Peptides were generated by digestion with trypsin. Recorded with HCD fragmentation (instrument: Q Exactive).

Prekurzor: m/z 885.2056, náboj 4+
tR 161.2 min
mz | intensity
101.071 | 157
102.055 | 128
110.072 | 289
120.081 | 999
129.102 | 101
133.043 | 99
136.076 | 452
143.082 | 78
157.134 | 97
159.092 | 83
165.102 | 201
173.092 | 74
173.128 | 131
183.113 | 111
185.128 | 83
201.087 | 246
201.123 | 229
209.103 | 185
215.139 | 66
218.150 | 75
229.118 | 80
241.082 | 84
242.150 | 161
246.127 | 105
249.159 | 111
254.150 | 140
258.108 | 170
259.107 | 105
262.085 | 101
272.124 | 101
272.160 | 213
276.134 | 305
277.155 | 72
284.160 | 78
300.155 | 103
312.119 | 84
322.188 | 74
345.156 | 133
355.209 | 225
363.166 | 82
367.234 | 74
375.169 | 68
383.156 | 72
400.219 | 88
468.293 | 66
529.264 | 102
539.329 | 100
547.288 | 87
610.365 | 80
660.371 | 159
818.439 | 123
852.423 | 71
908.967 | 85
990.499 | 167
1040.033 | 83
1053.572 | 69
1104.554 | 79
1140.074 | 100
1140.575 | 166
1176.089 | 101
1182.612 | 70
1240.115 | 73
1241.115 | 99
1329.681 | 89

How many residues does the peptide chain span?
Number of residues: 32.

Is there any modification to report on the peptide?
Yes, record carbamidomethylation on C19.

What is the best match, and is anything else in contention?
- FQSLAISALQEAAEVYLTC[+57.0215]LFEDTNLAAIHAK (confidence 99%)

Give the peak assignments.
imm Q at 101.07; imm E at 102.06; imm H at 110.07; imm F at 120.08; y1-H2O at 129.10; imm C(cam) at 133.04; imm Y at 136.08; int AA at 143.08; int LA-CO at 157.13; int EA-CO at 173.09; int LA at 185.13; int EA at 201.09; y2-NH3 at 201.12; int HA at 209.10; int LT at 215.14; y2 at 218.15; int EV at 229.12; int LQ at 242.15; int YL-CO at 249.16; int SLA-H2O at 254.15; int QE at 258.11; b2-NH3 at 259.11; int TC[+57.0215] at 262.09; int EAA at 272.12; int SLA at 272.16; b2 at 276.13; int YL at 277.16; int AEV at 300.16; int AIH at 322.19; b3-H2O at 345.16; y3 at 355.21; b3 at 363.17; int LTC[+57.0215] at 375.17; int QSLA at 400.22; y4 at 468.29; y5 at 539.33; b5 at 547.29; y6 at 610.37; b6 at 660.37; b8 at 818.44; y15^2 at 852.42; y16^2 at 908.97; y17^2 at 990.50; y18^2 at 1040.03; y10 at 1053.57; y19^2 at 1104.55; y20^2 at 1140.07; y20^2 13C at 1140.58; y11 at 1182.61; y22^2 at 1240.12; y12 at 1329.68

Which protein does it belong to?
Bm12920 (Bm1_49345, A0A1I9G623), residues 96 to 127.